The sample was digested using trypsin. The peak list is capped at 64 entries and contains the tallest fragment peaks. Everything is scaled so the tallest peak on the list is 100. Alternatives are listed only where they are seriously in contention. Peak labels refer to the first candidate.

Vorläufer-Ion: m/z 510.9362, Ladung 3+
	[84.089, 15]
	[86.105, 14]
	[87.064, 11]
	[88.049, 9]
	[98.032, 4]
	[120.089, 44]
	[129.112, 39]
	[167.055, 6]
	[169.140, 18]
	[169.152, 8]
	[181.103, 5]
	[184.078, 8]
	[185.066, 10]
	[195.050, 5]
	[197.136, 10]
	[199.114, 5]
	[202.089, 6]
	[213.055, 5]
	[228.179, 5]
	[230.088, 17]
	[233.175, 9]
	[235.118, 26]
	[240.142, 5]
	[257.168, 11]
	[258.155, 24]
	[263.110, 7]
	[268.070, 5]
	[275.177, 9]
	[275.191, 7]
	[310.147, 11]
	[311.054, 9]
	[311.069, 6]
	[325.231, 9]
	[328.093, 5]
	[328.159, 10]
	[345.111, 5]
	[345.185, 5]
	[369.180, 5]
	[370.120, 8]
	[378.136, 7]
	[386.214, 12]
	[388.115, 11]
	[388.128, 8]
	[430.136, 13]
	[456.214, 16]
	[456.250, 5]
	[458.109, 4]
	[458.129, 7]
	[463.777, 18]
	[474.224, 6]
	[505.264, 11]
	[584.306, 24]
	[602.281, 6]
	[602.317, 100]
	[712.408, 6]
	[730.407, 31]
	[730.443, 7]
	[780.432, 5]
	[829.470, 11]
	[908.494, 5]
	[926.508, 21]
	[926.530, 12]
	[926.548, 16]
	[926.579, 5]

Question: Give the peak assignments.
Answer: 213.055 is b2-NH3, 275.177 is y2, 456.214 is int PTEQ, 456.250 is int KPTE, 463.777 is y8++, 505.264 is y4, 584.306 is y5-H2O, 602.317 is y5, 712.408 is y6-H2O, 730.407 is y6, 829.470 is y7, 926.530 is y8

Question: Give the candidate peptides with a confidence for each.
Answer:
  NDDFLPVKPTEQK [99%]

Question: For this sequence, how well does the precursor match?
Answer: A theoretical m/z of 510.9315 puts the error at +9.3 ppm.